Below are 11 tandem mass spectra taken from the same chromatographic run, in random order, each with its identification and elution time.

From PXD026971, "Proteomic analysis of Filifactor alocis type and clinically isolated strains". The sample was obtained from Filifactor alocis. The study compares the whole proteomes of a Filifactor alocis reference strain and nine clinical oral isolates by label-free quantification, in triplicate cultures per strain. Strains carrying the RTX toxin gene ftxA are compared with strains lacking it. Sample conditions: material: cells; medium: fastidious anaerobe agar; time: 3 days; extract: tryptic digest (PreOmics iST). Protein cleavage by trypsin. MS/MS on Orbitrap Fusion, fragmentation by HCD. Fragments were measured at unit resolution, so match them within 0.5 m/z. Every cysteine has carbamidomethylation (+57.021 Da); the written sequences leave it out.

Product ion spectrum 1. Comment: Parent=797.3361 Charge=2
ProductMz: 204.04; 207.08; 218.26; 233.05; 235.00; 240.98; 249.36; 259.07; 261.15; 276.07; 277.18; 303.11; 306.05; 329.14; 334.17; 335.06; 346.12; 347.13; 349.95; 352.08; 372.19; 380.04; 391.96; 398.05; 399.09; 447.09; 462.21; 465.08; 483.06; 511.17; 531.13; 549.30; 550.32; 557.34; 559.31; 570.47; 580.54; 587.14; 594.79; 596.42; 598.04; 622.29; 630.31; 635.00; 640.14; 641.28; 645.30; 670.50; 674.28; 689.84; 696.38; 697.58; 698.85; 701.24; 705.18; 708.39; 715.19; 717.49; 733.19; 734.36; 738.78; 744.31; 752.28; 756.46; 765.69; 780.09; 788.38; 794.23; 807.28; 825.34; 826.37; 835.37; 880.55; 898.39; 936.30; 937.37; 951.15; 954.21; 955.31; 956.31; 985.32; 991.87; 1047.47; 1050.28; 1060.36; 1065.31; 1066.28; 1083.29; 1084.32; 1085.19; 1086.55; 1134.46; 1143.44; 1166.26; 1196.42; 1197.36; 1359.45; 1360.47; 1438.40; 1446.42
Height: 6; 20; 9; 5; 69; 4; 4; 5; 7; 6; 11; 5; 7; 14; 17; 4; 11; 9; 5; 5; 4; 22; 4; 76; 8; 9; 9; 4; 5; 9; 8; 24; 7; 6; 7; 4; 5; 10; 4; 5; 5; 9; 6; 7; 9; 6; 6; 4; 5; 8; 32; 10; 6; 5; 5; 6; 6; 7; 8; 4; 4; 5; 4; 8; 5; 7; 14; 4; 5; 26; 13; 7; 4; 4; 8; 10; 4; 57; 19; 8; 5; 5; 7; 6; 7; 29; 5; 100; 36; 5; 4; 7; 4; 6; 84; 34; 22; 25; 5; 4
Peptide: M(ox)SYLEEEFSDEAK [confident, 99%]
Identified fragments: a2 (207.08), y2 (218.26), b2 (235.00), y3-18 (329.14), b3-18 (380.04), b3 (398.05), b3 M+1 (399.09), y4 (462.21), a4 (483.06), b4 (511.17), y5-18 (531.13), y5 (549.30), y5 M+1 (550.32), b5-18 (622.29), b5 (640.14), y6 (696.38), y6 M+1 (697.58), parent-18(2+) (788.38), y7-18 (807.28), y7 (825.34), y7 M+1 (826.37), b7 (898.39), y8-18 (936.30), y8-17 (937.37), y8 (954.21), y8 M+1 (955.31), y9-18 (1065.31), y9 (1083.29), y9 M+1 (1084.32), y10 (1196.42), y10 M+1 (1197.36), y11 (1359.45), y12 (1446.42)
tR = 63.4 min

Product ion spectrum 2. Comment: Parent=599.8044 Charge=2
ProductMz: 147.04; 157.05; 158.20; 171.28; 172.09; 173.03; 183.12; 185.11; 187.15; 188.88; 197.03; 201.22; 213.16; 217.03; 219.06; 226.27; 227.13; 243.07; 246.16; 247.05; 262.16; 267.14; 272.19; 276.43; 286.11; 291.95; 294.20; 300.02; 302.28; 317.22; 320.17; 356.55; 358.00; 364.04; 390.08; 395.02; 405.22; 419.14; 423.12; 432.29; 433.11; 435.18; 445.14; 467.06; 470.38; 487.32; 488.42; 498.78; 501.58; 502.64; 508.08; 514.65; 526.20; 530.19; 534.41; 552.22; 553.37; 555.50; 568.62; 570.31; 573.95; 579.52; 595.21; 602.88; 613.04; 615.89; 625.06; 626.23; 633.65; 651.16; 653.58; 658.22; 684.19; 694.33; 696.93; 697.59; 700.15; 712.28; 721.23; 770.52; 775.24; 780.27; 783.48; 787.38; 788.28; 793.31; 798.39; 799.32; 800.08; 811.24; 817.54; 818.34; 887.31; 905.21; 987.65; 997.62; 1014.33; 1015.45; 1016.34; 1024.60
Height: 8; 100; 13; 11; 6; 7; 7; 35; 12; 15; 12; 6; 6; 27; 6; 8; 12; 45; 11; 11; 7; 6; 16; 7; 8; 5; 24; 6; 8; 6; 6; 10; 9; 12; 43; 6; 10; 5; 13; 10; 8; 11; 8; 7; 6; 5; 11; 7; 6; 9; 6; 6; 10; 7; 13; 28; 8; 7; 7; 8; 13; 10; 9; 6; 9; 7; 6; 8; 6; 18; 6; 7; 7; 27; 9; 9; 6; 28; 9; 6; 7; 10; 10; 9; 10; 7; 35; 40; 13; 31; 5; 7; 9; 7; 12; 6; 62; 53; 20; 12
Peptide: ALSEFVEEFK [confident, 99%]
Identified fragments: y1 (147.04), a2 (157.05), b2 (185.11), b3 (272.19), y2 (294.20), y3-18 (405.22), y3 (423.12), b5-18 (530.19), y4 (552.22), y4 M+1 (553.37), y6 (798.39), b8-18 (887.31), y8 (1014.33)
tR = 75.6 min

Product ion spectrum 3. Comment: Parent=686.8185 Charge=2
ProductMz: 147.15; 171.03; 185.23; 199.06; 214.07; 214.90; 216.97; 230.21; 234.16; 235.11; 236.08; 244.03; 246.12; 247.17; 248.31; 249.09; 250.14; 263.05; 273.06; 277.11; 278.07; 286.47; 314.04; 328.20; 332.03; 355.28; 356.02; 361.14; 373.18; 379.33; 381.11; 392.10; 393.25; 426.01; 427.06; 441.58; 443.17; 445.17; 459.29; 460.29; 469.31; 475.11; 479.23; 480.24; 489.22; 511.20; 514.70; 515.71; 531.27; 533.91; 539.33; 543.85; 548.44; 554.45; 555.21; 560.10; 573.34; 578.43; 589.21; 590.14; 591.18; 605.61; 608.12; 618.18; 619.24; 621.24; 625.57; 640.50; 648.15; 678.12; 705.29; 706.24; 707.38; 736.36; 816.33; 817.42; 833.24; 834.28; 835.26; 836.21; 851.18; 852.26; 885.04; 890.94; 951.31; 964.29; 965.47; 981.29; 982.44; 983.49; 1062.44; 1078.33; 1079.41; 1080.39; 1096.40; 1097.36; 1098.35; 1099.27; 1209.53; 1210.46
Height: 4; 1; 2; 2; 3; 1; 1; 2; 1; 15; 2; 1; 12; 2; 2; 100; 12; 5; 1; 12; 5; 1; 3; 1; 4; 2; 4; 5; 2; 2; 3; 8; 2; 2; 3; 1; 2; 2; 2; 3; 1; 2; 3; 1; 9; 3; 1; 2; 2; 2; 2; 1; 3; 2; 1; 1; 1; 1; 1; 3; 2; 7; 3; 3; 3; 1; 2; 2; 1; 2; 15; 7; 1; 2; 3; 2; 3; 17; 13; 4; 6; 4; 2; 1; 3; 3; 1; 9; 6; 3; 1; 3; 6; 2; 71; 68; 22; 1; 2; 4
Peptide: YIDFESEGADVK [confident, 99%]
Identified fragments: y1 (147.15), y2 (246.12), a2 (249.09), b2 (277.11), y3 (361.14), b3 (392.10), b3 M+1 (393.25), y5 (489.22), a4 (511.20), y6 (618.18), y7 (705.29), y7 M+1 (706.24), y8-18 (816.33), y8-18 M+1 (817.42), y8 (834.28), y9-17 (964.29), y9-17 M+1 (965.47), y9 (981.29), y9 M+1 (982.44), y10-18 (1078.33), y10-17 (1079.41), y10-17 M+1 (1080.39), y10 (1096.40)
tR = 58.3 min

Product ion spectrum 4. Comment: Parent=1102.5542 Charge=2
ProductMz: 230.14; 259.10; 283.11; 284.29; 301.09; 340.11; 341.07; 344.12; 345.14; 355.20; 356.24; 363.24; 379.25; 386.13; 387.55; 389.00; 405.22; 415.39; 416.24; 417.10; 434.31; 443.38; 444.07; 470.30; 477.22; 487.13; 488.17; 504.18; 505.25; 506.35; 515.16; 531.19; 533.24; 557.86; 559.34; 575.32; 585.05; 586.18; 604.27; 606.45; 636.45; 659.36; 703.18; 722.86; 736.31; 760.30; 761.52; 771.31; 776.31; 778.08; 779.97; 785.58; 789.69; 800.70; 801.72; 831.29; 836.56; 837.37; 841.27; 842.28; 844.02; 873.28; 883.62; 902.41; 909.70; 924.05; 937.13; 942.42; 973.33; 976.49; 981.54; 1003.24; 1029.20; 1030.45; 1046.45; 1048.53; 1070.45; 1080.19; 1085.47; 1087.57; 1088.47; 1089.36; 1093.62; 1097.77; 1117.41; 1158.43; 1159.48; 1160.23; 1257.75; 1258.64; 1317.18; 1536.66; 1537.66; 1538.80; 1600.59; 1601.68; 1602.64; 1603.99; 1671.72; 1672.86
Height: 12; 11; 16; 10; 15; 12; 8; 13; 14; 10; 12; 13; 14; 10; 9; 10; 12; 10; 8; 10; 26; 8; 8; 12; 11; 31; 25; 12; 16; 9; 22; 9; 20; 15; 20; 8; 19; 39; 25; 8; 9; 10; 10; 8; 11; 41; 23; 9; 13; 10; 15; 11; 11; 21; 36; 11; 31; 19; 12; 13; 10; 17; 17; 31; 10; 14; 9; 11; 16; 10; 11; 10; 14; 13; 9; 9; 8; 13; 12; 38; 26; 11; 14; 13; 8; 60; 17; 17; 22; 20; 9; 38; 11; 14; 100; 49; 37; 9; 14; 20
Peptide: FGVSAAAPVM(ox)VAGGAAAGGAAVEEK [confident, 99%]
Identified fragments: y2-17 (259.10), a4 (363.24), y3 (405.22), a5 (434.31), b5-18 (444.07), y4-17 (487.13), y4 (504.18), a6 (505.25), b6-18 (515.16), b6 (533.24), y5 (575.32), b7-18 (586.18), b7 (604.27), y7 (703.18), y8 (760.30), y9 (831.29), y19(2+) (836.56), y10 (902.41), y11 (973.33), y24(2+) (1029.20), b11 (1046.45), y13-17 (1070.45), y13 (1087.57), y13 M+1 (1088.47), parent-18(2+) (1093.62), b12 (1117.41), y14 (1158.43), y14 M+1 (1159.48), y15 (1257.75), y15 M+1 (1258.64), y18 (1600.59), y18 M+1 (1601.68), y19 (1671.72)
tR = 71.7 min

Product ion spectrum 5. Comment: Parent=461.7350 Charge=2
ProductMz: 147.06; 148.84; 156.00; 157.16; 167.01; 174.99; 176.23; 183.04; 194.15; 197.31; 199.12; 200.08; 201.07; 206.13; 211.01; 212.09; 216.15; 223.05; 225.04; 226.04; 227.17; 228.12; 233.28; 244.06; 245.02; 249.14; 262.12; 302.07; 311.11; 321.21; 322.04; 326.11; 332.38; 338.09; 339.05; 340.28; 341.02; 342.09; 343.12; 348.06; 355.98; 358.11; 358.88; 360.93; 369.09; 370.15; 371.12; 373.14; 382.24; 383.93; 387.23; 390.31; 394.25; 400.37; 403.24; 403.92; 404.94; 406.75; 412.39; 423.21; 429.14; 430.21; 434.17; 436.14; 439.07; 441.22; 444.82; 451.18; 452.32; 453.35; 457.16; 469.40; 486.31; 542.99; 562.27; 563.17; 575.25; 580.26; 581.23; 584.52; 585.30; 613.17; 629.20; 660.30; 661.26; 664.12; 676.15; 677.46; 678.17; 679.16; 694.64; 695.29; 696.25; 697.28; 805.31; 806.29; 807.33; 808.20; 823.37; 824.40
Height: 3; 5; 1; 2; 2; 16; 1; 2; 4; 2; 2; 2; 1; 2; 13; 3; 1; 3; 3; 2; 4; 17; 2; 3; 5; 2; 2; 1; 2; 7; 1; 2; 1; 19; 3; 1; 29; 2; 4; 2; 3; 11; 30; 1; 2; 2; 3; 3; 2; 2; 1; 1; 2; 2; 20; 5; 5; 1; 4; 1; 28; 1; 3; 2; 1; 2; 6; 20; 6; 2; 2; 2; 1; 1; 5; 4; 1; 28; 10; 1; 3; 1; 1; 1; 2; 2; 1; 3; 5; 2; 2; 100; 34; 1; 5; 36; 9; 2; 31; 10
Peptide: VQDELYR [confident, 99%]
Identified fragments: y1 (174.99), b2-17 (211.01), b2 (228.12), y2-17 (321.21), b3-17 (326.11), y2 (338.09), b3 (343.12), y6-18(2+) (403.24), y3-17 (434.17), y3 (451.18), y3 M+1 (452.32), y4-18 (562.27), y4 (580.26), y4 M+1 (581.23), b5 (585.30), y5 (695.29), y5 M+1 (696.25), y6-18 (805.31), y6-17 (806.29), y6-17 M+1 (807.33), y6 (823.37), y6 M+1 (824.40)
tR = 34.0 min

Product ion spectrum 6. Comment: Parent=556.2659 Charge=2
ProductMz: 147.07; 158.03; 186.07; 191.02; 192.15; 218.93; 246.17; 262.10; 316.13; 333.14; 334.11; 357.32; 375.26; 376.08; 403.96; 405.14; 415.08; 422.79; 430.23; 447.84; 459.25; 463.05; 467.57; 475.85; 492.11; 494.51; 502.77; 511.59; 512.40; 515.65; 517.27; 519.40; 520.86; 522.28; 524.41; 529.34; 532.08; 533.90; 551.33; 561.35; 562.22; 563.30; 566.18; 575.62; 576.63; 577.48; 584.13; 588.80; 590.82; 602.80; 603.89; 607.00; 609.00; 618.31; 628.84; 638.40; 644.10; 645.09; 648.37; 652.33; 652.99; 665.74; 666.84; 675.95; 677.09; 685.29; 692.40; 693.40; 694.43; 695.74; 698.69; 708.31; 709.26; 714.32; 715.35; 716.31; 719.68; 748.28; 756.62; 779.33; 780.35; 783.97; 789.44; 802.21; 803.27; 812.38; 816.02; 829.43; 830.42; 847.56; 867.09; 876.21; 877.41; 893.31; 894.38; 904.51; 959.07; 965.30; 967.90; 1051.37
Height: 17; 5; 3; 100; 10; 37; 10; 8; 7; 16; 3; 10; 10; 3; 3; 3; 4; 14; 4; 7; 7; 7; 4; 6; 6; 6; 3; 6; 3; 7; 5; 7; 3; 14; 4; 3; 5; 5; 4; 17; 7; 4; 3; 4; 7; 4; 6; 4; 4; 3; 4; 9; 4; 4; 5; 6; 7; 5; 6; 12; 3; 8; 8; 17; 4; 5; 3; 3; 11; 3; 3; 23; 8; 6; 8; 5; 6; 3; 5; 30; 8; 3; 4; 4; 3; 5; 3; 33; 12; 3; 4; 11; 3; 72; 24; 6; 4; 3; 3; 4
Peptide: AFNAM(ox)WEVK [confident, 99%]
Identified fragments: y1 (147.07), a2 (191.02), b2 (218.93), y2 (246.17), b3-17 (316.13), b3 (333.14), y3 (375.26), y3 M+1 (376.08), y4 (561.35), y4 M+1 (562.22), y5 (708.31), y6 (779.33), y6 M+1 (780.35), y7 (893.31), y7 M+1 (894.38), b8 (965.30)
tR = 63.8 min

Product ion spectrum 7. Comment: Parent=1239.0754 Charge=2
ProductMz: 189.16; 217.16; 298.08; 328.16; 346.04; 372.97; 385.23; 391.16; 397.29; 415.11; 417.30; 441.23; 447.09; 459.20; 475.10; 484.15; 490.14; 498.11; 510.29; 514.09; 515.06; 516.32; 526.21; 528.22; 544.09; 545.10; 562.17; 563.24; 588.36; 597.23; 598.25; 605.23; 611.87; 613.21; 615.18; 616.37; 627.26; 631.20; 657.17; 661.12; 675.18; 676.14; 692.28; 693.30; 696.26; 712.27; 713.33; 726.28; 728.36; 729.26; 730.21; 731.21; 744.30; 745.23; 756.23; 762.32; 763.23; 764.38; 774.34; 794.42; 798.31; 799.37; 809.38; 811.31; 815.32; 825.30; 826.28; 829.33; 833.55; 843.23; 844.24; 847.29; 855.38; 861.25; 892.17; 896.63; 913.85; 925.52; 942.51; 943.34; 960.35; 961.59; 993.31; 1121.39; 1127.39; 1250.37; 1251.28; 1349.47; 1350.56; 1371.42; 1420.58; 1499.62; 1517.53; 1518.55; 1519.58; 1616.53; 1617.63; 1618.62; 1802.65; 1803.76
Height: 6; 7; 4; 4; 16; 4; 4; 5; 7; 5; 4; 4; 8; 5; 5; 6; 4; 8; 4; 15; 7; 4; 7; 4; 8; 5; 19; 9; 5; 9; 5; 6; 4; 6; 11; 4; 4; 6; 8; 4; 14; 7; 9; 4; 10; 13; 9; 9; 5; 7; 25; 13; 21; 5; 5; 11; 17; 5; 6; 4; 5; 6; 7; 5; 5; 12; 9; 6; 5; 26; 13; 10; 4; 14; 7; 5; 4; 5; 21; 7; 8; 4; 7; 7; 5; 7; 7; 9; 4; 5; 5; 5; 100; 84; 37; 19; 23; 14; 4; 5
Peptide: SEETDLSVVPAVEQTEASDVEDK [confident, 99%]
Identified fragments: a2 (189.16), b2 (217.16), b3-18 (328.16), b3 (346.04), y3-18 (372.97), y3 (391.16), b4 (447.09), y4 (490.14), b5-18 (544.09), b5 (562.17), b5 M+1 (563.24), y5 (605.23), b6-18 (657.17), b6 (675.18), b6 M+1 (676.14), y6 (692.28), y6 M+1 (693.30), b7-18 (744.30), b7 (762.32), y7 (763.23), y7 M+1 (764.38), b8-18 (843.23), b8-18 M+1 (844.24), b8 (861.25), y8 (892.17), b9-18 (942.51), b9-18 M+1 (943.34), b9 (960.35), y9 (993.31), y10 (1121.39), y11 (1250.37), y11 M+1 (1251.28), y12 (1349.47), y12 M+1 (1350.56), y13 (1420.58), y14-18 (1499.62), y14 (1517.53), y14 M+1 (1518.55), y15 (1616.53), y15 M+1 (1617.63), y17 (1802.65), y17 M+1 (1803.76)
tR = 75.7 min

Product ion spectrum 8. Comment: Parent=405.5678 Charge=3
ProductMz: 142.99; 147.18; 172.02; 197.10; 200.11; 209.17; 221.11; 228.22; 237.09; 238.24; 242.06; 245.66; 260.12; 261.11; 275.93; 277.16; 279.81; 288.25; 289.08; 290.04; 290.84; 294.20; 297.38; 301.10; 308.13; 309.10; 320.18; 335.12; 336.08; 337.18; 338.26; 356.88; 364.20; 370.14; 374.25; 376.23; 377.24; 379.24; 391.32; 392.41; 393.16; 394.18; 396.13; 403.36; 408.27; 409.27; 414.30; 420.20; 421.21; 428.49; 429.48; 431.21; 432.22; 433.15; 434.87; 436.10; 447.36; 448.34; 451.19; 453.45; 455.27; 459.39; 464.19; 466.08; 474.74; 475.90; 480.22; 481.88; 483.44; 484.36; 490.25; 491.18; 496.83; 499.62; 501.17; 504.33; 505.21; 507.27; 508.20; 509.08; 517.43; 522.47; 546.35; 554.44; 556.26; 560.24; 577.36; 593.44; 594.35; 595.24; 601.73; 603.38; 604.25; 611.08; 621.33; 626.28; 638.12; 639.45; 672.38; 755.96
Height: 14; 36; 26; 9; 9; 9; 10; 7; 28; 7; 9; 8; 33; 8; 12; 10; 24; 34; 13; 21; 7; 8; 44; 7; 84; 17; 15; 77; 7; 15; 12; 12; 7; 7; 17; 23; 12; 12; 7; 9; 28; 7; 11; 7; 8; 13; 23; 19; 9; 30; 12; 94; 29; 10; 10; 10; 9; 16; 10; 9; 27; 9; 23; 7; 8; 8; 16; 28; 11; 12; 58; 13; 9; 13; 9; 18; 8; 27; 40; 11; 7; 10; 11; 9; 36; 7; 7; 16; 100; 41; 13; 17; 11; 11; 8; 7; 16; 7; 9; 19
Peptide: GIHVTIYGNLK [confident, 99%]
Identified fragments: y1 (147.18), y2 (260.12), y5(2+) (297.38), b3 (308.13), y3 (374.25), y4 (431.21), y4 M+1 (432.22), b5-18 (490.25), b5-18 M+1 (491.18), b5 (508.20), b5 M+1 (509.08), y5 (594.35), y5 M+1 (595.24), b6 (621.33)
tR = 51.1 min

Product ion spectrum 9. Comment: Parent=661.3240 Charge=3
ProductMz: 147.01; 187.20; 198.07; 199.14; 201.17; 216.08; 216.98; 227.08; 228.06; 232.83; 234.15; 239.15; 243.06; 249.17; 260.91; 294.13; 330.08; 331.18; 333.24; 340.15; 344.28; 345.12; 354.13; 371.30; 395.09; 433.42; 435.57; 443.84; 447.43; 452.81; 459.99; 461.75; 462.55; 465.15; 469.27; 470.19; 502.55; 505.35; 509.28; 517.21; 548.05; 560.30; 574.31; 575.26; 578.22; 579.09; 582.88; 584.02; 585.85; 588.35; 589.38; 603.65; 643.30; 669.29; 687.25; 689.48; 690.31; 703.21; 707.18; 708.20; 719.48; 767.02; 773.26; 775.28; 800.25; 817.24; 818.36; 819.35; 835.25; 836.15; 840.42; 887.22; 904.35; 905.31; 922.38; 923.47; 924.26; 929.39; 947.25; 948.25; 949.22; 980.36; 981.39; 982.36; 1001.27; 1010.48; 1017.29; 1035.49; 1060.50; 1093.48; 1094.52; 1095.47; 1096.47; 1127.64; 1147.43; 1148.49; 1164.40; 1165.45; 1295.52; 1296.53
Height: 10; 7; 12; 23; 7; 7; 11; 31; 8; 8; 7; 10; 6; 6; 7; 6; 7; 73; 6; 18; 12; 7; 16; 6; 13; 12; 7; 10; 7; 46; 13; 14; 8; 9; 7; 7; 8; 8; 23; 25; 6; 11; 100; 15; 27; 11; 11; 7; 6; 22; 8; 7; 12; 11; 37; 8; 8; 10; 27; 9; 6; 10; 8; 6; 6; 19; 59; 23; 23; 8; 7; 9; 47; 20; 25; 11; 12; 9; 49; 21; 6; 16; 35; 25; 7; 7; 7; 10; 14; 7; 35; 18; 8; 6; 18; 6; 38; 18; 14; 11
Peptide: HTPEIEQSIEMIGGEPSK [confident, 99%]
Identified fragments: y1 (147.01), y2-18 (216.08), y2-17 (216.98), y2 (234.15), b2 (239.15), y3 (331.18), y7(2+) (344.28), b6(2+) (354.13), b8(2+) (461.75), b4 (465.15), b9-18(2+) (509.28), y5 (517.21), y11(2+) or y6 (574.31), b5 (578.22), b5 M+1 (579.09), b10(2+) (582.88), y7-18 (669.29), y7 (687.25), y13(2+) (703.21), b6 (707.18), b6 M+1 (708.20), y8-18 (800.25), b7-18 or b15-18(2+) (817.24), y8 (818.36), y8 M+1 (819.35), b7 (835.25), b7 M+1 (836.15), b8-18 (904.35), b8 (922.38), b8 M+1 (923.47), y9-18 (929.39), y9 (947.25), y9 M+1 (948.25), b9 (1035.49), y10 (1060.50), y11 (1147.43), y11 M+1 (1148.49), b10 (1164.40), b10 M+1 (1165.45), b11 (1295.52), b11 M+1 (1296.53)
tR = 66.1 min

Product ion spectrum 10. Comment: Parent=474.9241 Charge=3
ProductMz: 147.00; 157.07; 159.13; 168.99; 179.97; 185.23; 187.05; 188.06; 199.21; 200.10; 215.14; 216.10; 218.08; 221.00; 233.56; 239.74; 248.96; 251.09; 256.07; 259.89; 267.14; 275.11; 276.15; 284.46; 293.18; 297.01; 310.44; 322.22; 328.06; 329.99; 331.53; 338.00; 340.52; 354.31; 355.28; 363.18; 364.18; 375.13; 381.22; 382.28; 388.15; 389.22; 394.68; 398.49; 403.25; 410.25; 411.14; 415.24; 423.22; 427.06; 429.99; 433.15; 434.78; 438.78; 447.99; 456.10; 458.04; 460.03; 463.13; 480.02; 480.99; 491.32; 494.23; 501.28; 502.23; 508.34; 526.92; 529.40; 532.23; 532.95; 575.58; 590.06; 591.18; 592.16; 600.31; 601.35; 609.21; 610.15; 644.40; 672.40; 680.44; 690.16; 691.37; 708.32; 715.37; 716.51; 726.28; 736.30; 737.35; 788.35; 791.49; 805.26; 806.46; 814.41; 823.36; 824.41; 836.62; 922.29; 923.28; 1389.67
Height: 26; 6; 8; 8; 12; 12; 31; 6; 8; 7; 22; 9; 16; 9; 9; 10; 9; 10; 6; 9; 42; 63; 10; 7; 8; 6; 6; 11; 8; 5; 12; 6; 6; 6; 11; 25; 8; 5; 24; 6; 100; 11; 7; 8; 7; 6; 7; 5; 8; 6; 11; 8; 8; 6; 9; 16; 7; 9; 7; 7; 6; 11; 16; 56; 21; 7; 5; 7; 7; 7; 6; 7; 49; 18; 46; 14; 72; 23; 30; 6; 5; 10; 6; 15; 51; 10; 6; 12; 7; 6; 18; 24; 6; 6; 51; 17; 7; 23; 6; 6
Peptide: EHNLDVDVIIGAK [confident, 99%]
Identified fragments: y1 (147.00), y2 (218.08), b2-18 (248.96), y5(2+) (251.09), b2 (267.14), y3 (275.11), b3-18 (363.18), b3-18 M+1 (364.18), b3 (381.22), b3 M+1 (382.28), y4 (388.15), y4 M+1 (389.22), b4 (494.23), y5 (501.28), y5 M+1 (502.23), b5-18 (591.18), y6 (600.31), y6 M+1 (601.35), b5 (609.21), b5 M+1 (610.15), b6 (708.32), y7 (715.37), y7 M+1 (716.51), b7-18 (805.26), b7-18 M+1 (806.46), y8 (814.41), b7 (823.36), b7 M+1 (824.41), b8 (922.29), b8 M+1 (923.28)
tR = 63.8 min

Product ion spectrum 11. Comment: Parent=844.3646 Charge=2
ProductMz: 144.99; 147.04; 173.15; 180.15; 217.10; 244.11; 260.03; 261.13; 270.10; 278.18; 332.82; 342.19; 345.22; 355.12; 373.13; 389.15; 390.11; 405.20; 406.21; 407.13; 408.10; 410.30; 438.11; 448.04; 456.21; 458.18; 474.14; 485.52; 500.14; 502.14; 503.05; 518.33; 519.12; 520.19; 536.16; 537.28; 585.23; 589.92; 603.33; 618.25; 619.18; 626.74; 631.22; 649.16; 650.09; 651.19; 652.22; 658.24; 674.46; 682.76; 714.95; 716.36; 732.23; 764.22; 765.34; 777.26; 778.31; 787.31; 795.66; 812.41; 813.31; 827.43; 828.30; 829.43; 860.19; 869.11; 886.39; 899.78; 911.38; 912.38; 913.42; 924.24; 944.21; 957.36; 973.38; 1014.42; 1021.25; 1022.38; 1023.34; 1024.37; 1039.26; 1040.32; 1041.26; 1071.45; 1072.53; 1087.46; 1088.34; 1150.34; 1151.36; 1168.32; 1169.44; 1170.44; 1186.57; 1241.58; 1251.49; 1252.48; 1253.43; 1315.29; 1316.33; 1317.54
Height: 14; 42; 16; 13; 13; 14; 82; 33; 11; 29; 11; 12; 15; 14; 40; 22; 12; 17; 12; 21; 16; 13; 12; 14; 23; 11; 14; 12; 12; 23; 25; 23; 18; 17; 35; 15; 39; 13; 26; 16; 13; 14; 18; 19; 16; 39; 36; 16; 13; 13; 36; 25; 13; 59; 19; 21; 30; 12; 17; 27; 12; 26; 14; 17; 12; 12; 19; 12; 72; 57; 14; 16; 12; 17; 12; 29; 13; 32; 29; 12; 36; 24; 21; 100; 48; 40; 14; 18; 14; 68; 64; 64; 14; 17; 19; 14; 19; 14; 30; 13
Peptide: SGDLM(ox)EQFLDEEMK [confident, 99%]
Identified fragments: b2 (144.99), y1 (147.04), b3 (260.03), y2 (278.18), b4-18 (355.12), b4 (373.13), y3-18 (389.15), y3 (407.13), y7(2+) (456.21), b5-18 (502.14), b5 (520.19), y4 (536.16), y4 M+1 (537.28), y9(2+) (585.23), b6-18 (631.22), b6 (649.16), y5 (651.19), y10(2+) (658.24), y11(2+) (714.95), y6 (764.22), y6 M+1 (765.34), b7 (777.26), y7 (911.38), b8 (924.24), y8 (1039.26), y8 M+1 (1040.32), y9 (1168.32), y9 M+1 (1169.44)
tR = 74.7 min